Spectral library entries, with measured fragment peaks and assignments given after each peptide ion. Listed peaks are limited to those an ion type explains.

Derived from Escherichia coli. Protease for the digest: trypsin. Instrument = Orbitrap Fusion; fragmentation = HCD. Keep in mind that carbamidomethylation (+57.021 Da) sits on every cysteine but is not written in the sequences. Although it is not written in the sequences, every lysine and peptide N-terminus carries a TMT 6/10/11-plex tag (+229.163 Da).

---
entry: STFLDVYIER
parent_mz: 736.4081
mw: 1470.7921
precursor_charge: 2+
mz: [120.081, 136.075, 175.119, 287.135, 304.161, 317.207, 565.325, 679.376, 727.901, 793.436, 892.498, 1055.564]
RelativeIntensity: [23, 58, 100, 15, 15, 17, 16, 75, 18, 87, 26, 24]
label: ["imm F", "imm Y", "y1", "y2-NH3", "y2", "b1", "b3", "y5", "precursor-NH3++", "b5", "b6", "b7"]
Estimated probability: 99%